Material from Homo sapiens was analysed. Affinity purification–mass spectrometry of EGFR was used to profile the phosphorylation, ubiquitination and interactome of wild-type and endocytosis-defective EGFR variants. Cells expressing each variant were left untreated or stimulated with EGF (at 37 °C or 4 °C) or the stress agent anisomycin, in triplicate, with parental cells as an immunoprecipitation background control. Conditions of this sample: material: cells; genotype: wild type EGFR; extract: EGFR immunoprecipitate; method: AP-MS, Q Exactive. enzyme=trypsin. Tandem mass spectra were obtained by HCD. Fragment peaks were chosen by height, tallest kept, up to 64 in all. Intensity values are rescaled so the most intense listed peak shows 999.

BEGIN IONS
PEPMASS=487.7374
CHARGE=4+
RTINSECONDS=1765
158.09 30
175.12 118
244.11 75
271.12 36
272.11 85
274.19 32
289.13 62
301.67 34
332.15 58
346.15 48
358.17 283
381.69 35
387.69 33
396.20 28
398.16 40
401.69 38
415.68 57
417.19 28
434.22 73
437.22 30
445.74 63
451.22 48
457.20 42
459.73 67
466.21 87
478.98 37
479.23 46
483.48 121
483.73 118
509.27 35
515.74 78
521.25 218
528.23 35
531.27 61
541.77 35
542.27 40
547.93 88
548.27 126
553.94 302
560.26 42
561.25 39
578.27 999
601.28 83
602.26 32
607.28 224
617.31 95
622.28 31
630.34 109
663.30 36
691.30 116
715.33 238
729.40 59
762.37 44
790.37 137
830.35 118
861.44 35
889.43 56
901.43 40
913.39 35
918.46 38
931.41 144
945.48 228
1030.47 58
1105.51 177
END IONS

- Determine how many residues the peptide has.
  Its length is 16 residues.

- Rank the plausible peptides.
  KC(+57.02)PRNYVVTDHGSC(+57.02)VR
Probability correct: 0.99
Other possibilities: none

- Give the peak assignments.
  578.27 (y5), 553.94 (y14³⁺), 358.17 (y6²⁺), 715.33 (y6), 607.28 (y15³⁺), 521.25 (y4), 931.41 (y8), 483.48 (parent-NH3⁴⁺), 483.73 (parent-NH3⁴⁺+i), 175.12 (y1), 630.34 (int. PRNYV), 617.31 (b10²⁺), 466.21 (y8²⁺), 272.11 (b2-NH3), 515.74 (y9²⁺), 434.22 (y3), 459.73 (b7²⁺), 289.13 (b2), 531.27 (int. PRNY), 729.40 (int. PRNYVV), 1030.47 (y9), 415.68 (y7²⁺), 451.22 (b7-NH3²⁺), 560.26 (y5-H2O), 457.20 (y8-H2O²⁺), 901.43 (b7-NH3), 561.25 (y5-NH3), 401.69 (b6-NH3²⁺), 918.46 (b7), 271.12 (b2-H2O), 509.27 (b8²⁺), 913.39 (y8-H2O), 274.19 (y2), 158.09 (y1-NH3), 417.19 (y3-NH3)

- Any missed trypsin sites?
  2, after K1 and R4.

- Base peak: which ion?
  m/z 578.27, ion y5, the last 5 residues (GSCVR), charge 1+.